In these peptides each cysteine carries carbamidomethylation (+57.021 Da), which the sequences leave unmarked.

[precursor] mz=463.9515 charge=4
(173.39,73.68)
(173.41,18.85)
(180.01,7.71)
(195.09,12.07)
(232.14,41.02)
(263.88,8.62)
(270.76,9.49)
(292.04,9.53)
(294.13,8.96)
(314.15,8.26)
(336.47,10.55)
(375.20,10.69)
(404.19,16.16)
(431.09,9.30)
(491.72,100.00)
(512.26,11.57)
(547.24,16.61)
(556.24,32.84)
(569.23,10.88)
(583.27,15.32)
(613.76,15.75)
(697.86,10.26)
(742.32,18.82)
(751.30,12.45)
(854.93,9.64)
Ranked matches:
- IGHGFDDEGSRYDGDGR	0.90
Mods: none | Formula: C76H109N25O30 | Precursor error: -0.2 ppm | Explained intensity: 55% | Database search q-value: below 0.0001 | From protein: Neutral endopeptidase (pepO, A0A0D8FS07) | Species: Ferrimicrobium acidiphilum | Peptide ends: one end was not made by the enzyme | Order taken from the database: I1-F5, G9-D13, G14-D15, G16-R17
Labelled peaks: y2 (232.14), y4 (404.19), y9(2+) (491.72), y10(2+) (556.24), y11(2+) (613.76), b5 (512.26), b6(2+) (314.15), b7 (742.32), y10-H2O(2+) (547.24), internal GH (195.09)

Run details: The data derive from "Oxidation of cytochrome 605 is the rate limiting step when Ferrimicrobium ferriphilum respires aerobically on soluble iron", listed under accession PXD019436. Sample: Ferrimicrobium acidiphilum DSM 19497. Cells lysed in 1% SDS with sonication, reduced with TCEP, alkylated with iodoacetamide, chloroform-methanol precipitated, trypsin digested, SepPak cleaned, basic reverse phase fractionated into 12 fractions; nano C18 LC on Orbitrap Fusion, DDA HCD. Cleavage enzyme: trypsin. Note that the data were acquired on Orbitrap Fusion with HCD fragmentation.